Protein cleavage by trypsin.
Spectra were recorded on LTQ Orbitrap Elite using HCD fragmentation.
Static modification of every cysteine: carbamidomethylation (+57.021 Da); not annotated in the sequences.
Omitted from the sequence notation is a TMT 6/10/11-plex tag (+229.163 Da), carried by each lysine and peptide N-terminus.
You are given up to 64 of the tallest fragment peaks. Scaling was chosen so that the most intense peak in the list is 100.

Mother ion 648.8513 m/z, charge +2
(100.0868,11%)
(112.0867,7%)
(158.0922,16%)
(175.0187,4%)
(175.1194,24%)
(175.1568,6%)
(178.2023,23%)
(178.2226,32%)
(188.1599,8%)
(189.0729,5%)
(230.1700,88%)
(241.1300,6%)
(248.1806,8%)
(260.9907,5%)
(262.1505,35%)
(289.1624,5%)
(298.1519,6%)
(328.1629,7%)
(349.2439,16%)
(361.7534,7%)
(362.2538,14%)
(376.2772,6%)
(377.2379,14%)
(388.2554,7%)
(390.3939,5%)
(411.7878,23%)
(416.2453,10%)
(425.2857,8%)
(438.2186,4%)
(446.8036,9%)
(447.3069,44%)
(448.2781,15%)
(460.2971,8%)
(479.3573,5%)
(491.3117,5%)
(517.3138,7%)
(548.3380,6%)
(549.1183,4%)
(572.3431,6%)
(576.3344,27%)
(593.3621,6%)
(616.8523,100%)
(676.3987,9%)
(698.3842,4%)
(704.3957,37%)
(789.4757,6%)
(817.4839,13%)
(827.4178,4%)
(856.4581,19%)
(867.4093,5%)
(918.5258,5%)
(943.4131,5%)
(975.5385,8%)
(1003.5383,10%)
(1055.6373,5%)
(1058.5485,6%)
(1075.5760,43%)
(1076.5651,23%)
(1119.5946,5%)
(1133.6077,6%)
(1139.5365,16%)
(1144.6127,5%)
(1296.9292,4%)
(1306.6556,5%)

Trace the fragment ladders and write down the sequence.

The precursor at m/z 648.8513, charge 2+, has a neutral mass of 1295.688 Da.

b ions: N-terminus first, starting mass one proton (1.007):
b1 377.2379: +376.2306 = F with the terminal +229.16
b2 448.2781: +71.0402 = A
b3 576.3344: +128.0563 = Q
b4 704.3957: +128.0613 = Q
b5 817.4839: +113.0882 = L/I
b6 918.5258: +101.0419 = T
b7 975.5385: +57.0127 = G
End of the b ladder to MH+ - H2O: 303.15 = a gap that fits M(+15.99) + R (order open)

These singly charged ions give only part of the sequence: FAQQLTG[303.15 Da]. Any L could be I.

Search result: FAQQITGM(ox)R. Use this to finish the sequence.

M(ox)R weighs 303.137, for the gap of 303.15.
The whole peptide comes to 1295.686 Da, against 1295.688 measured.

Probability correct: 99%
Fragment annotation: 175.1194 (y1) | 377.2379 (b1) | 448.2781 (b2) | 576.3344 (b3) | 704.3957 (b4) | 817.4839 (b5) | 918.5258 (b6) | 975.5385 (b7) | 158.0922 (y1-NH3) | 349.2439 (a1) | 548.3380 (a3) | 676.3987 (a4) | 616.8523 (precursor-CH4SO 2+) | 328.1629 (internal-AQQ) | 112.0867 (imm(R-NH3)) | 230.1700 (tag ion)